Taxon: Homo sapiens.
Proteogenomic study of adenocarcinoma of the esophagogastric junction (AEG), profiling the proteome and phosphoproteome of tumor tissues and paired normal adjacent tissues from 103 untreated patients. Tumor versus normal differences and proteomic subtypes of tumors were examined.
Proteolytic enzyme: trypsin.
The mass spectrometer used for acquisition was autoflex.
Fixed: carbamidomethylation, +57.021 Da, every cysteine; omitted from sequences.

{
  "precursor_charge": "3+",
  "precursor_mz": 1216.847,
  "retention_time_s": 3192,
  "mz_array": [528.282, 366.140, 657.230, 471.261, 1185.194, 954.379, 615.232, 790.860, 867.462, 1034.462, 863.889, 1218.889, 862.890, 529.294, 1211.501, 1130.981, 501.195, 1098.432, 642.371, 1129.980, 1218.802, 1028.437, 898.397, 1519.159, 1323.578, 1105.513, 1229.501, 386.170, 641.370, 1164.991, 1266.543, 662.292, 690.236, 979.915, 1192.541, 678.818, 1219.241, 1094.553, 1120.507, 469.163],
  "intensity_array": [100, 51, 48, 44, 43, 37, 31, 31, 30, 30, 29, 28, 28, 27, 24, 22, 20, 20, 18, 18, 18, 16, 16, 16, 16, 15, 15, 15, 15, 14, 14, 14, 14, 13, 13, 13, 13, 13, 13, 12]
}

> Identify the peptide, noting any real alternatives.
GAEQDNPNQYSWGENYAGSSGLMSAS(ph)PELGPAQR, 99%

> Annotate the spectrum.
386.170 (b4+); 471.261 (y4+); 501.195 (b5+); 528.282 (y5+); 615.232 (b6+); 641.370 (y6+); 662.292 (y12++); 790.860 (y15++); 862.890 (y17++); 867.462 (y8+); 898.397 (y18++); 954.379 (b9+); 1028.437 (y20-NH3++); 1034.462 (y9+); 1094.553 (y11-H3PO4+); 1105.513 (y10+); 1129.980 (y22++); 1192.541 (y11+); 1266.543 (y24++); 1323.578 (y12+)

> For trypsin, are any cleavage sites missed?
None present.

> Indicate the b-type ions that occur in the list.
b4, b5, b6 and b9.